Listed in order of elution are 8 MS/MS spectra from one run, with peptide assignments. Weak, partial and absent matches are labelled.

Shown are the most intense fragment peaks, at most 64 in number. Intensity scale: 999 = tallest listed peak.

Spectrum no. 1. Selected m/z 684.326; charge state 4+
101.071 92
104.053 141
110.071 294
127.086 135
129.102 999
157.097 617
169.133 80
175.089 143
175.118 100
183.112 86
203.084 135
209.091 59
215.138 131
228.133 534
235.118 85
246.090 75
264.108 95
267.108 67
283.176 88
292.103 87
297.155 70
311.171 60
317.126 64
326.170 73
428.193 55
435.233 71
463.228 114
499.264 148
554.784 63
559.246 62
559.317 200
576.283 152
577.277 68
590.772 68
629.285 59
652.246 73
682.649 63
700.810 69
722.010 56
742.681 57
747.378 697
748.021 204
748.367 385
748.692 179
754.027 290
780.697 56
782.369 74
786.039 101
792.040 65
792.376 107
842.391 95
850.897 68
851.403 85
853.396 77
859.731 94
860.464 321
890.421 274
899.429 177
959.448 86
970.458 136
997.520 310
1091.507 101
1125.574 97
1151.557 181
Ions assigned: {"175.12": "y1", "559.32": "y5", "747.38": "y7", "860.46": "y8", "997.52": "y9", "499.26": "y9 2+", "1125.57": "y10", "782.37": "y15 2+", "850.90": "y16 2+", "899.43": "y17 2+", "754.03": "y21 3+", "792.04": "y22 3+", "157.10": "b2", "228.13": "b3", "853.40": "b25 3+", "554.78": "y10-NH3 2+", "842.39": "y16-NH3 2+", "890.42": "y17-H2O 2+", "959.45": "y18-NH3 2+", "129.10": "a2", "175.09": "int AM-CO", "203.08": "int AM", "235.12": "int HP", "246.09": "int MN", "267.11": "int EH", "311.17": "int NPV", "317.13": "int AMN", "326.17": "int PVE", "463.23": "int PVEH", "101.07": "Q immonium", "104.05": "M immonium", "110.07": "H immonium", "792.38": "y22 3+ isotope", "851.40": "y16 2+ isotope"}
Likeliest peptide: GVAMNPVEHPHGGGNH[+15.9949]QHIGMPSTVR selected as M+2, medium / GVAMNPVEHP[+15.9949]HGGGNHQHIGMPSTVR selected as M+2, very low / GVAMNPVEHPH[+15.9949]GGGNHQHIGMPSTVR selected as M+2, very low

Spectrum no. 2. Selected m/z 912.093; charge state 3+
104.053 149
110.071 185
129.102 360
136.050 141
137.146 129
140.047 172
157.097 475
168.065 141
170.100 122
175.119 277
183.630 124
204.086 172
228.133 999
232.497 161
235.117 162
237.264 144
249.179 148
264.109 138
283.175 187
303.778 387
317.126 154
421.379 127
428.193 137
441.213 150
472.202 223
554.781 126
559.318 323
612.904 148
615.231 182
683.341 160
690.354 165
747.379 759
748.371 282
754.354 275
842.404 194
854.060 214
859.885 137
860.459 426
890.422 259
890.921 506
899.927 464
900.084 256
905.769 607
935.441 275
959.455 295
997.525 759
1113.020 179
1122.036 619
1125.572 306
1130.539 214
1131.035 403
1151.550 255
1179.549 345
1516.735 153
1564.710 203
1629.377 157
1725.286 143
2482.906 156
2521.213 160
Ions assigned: {"175.12": "y1", "559.32": "y5", "690.35": "y6", "747.38": "y7", "860.46": "y8", "997.53": "y9", "1125.57": "y10", "1130.54": "y21 2+", "157.10": "b2", "228.13": "b3", "935.44": "b9", "1179.55": "b23 2+", "554.78": "y10-NH3 2+", "890.42": "y17-H2O 2+", "890.92": "y17-NH3 2+", "959.46": "y18-NH3 2+", "1122.04": "y21-NH3 2+", "859.89": "b17-NH3 2+", "129.10": "a2", "905.77": "parent-NH3 3+", "317.13": "int AMN", "104.05": "M immonium", "110.07": "H immonium", "1131.04": "y21 2+ isotope"}
Likeliest peptide: GVAMNPVEHP[+15.9949]HGGGNHQHIGMPSTVR selected as M+2, low / GVAM[+15.9949]N[+0.9840]PVEHPHGGGNHQHIGMPSTVR selected as M+1, very low / GVAM[+15.9949]NPVEHPHGGGN[+0.9840]HQHIGMPSTVR selected as M+1, very low / GVAMNP[+15.9949]VEHPHGGGNHQHIGMPSTVR selected as M+2, very low

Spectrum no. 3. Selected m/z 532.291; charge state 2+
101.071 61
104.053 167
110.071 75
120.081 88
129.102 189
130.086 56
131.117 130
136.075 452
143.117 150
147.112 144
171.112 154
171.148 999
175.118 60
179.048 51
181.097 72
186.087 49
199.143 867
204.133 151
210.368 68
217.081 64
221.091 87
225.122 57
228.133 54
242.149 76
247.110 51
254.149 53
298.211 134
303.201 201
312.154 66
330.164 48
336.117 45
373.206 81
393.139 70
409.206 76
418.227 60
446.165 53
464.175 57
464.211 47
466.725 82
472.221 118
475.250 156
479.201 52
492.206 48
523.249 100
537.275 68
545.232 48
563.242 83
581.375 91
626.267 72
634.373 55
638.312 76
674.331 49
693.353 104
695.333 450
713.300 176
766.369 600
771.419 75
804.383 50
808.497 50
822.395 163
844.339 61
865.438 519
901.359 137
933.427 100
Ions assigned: {"147.11": "y1", "204.13": "y2", "303.20": "y3", "418.23": "y4", "475.25": "y5", "638.31": "y6", "695.33": "y7", "766.37": "y8", "865.44": "y9", "199.14": "b2", "298.21": "b3", "129.10": "y1-H2O", "130.09": "y1-NH3", "171.15": "a2", "143.12": "int VA-CO", "171.11": "int VA", "221.09": "int GY", "228.13": "int VAG", "336.12": "int YGD", "393.14": "int GYGD", "136.08": "Y immonium"}
Likeliest peptide: VVVAGYGDVGK, high
Backbone bonds with an ion: 9 of 10

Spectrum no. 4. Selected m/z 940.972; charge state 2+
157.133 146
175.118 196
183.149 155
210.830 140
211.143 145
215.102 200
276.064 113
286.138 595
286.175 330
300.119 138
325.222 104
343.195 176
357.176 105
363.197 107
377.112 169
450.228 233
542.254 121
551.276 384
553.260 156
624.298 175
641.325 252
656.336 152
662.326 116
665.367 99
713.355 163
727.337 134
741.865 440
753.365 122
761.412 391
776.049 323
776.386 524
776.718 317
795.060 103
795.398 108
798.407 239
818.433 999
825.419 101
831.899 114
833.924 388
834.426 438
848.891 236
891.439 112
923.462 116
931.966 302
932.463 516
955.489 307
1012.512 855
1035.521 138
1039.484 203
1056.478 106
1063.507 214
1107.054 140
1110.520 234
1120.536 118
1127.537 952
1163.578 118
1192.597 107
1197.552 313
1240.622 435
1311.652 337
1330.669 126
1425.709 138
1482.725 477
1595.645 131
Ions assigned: {"175.12": "y1", "363.20": "y3", "450.23": "y4", "551.28": "y5", "761.41": "y7", "818.43": "y8", "955.49": "y9", "1012.51": "y10", "1127.54": "y11", "1240.62": "y12", "1311.65": "y13", "656.34": "y13 2+", "1425.71": "y14", "713.36": "y14 2+", "1482.73": "y15", "741.87": "y15 2+", "798.41": "y16 2+", "833.92": "y17 2+", "891.44": "y18 2+", "215.10": "b2", "286.14": "b3", "641.33": "b7", "1063.51": "b11", "1120.54": "b12", "1330.67": "b14", "1110.52": "y11-NH3", "825.42": "y17-NH3 2+", "553.26": "b6-NH3", "624.30": "b7-NH3", "1035.52": "a11", "931.97": "parent-H2O 2+", "932.46": "parent-NH3 2+", "183.15": "int PI-CO", "211.14": "int PI", "357.18": "int DALG", "834.43": "y17 2+ isotope"}
Likeliest peptide: VDALGNAIDGHGPITSSTR, high
Backbone bonds with an ion: 16 of 18

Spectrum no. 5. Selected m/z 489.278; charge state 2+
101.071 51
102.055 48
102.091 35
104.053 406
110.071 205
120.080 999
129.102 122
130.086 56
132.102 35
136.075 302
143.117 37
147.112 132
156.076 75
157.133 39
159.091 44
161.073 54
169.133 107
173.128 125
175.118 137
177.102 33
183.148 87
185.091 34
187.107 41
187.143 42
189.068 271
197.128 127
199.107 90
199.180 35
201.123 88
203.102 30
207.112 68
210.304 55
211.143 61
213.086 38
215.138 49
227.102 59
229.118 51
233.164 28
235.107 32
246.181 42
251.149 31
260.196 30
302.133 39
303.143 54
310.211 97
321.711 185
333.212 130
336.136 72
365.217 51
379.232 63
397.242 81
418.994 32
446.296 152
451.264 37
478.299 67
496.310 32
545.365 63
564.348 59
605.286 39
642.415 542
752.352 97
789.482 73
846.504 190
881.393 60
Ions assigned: {"147.11": "y1", "246.18": "y2", "333.21": "y3", "446.30": "y4", "545.37": "y5", "642.42": "y6", "321.71": "y6 2+", "789.48": "y7", "846.50": "y8", "189.07": "b2", "336.14": "b3", "129.10": "y1-H2O", "130.09": "y1-NH3", "215.14": "y4-NH3 2+", "161.07": "a2", "169.13": "int PV-CO", "173.13": "int LS-CO", "187.11": "int SV", "197.13": "int PV", "201.12": "int LS", "310.21": "int PVL", "397.24": "int PVLS", "496.31": "int PVLSV", "104.05": "M immonium", "120.08": "F immonium"}
Likeliest peptide: MGFPVLSVK, high
Backbone bonds with an ion: 8 of 8

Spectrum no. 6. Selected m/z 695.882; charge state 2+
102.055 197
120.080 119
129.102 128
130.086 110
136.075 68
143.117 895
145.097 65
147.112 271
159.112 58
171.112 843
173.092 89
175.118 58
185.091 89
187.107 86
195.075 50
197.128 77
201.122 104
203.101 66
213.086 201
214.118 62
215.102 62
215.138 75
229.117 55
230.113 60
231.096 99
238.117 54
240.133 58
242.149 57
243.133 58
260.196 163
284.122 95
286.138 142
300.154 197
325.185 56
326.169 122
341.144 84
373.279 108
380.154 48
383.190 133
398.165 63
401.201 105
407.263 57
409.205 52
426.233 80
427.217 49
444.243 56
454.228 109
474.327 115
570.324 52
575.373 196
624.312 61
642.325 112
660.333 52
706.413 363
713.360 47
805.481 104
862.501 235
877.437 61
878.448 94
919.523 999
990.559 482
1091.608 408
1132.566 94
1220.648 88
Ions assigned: {"147.11": "y1", "260.20": "y2", "373.28": "y3", "474.33": "y4", "575.37": "y5", "706.41": "y6", "805.48": "y7", "862.50": "y8", "919.52": "y9", "990.56": "y10", "1091.61": "y11", "1220.65": "y12", "171.11": "b2", "300.15": "b3", "401.20": "b4", "129.10": "y1-H2O", "130.09": "y1-NH3", "383.19": "b4-H2O", "454.23": "b5-H2O", "143.12": "a2", "145.10": "int TA-CO", "173.09": "int TA", "185.09": "int TT-H2O", "197.13": "int TL-H2O", "203.10": "int TT", "213.09": "int ET-H2O", "214.12": "int GGV", "215.14": "int TL", "230.11": "int TAG", "231.10": "int ET", "243.13": "int LE", "102.06": "E immonium"}
Likeliest peptide: GLETAGGVMTTLIK, high
Backbone bonds with an ion: 12 of 13

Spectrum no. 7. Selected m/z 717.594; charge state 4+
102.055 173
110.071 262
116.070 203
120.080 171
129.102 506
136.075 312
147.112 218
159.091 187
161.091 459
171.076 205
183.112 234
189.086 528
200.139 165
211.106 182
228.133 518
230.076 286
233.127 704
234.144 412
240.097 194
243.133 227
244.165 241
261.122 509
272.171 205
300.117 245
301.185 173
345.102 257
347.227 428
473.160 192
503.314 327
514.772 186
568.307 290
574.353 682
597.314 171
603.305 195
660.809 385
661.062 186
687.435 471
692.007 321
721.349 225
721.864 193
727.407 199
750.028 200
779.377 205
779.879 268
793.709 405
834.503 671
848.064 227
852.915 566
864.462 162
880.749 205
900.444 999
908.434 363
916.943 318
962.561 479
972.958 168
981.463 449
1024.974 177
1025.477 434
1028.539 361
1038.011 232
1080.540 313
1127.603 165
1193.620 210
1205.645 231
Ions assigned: {"272.17": "y2", "727.41": "y6", "864.46": "y7", "1080.54": "y9", "1193.62": "y10", "597.31": "y10 2+", "692.01": "y17 3+", "750.03": "y19 3+", "793.71": "y20 3+", "848.06": "y21 3+", "228.13": "b2", "211.11": "b2-NH3", "200.14": "a2", "102.06": "E immonium", "110.07": "H immonium", "136.08": "Y immonium"}
Likeliest peptide: INPYMSSPC[+57.0215]HIEMILSEHEQVVPR selected as M+1, fairly high
Backbone bonds with an ion: 10 of 23

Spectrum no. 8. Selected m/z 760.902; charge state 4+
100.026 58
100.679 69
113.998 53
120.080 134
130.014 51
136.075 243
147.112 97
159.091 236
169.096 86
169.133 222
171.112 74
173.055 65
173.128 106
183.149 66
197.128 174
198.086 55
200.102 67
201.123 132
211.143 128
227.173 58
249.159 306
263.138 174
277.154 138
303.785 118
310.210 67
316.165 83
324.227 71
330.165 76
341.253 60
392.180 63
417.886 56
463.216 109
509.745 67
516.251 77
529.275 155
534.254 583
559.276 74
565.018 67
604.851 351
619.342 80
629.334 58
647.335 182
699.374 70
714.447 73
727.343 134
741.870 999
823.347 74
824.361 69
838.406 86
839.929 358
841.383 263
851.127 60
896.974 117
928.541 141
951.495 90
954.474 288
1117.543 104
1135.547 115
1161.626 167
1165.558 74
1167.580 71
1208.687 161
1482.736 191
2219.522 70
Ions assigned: {"147.11": "y1", "727.34": "y8", "841.38": "y9", "954.47": "y10", "1167.58": "y12", "1482.74": "y15", "741.87": "y15 2+", "839.93": "y17 2+", "277.15": "b2", "1135.55": "b11", "824.36": "y9-NH3", "1117.54": "b11-H2O", "249.16": "a2", "310.21": "int LPV", "316.17": "int PAF", "324.23": "int ILP", "330.17": "int ISE", "529.28": "int PAFNV", "120.08": "F immonium", "136.08": "Y immonium"}
Likeliest peptide: YISELAGNSTVILPVPAFNVINGGSHAGNK selected as M+1, fairly high
Backbone bonds with an ion: 9 of 29

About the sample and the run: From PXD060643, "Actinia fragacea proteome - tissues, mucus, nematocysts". Sampled organism(s): Actinia fragacea. Sample conditions: extract: SDT buffer protein extract, trypsin digest. Proteins were digested with trypsin. Spectra were recorded on Q Exactive HF using HCD fragmentation.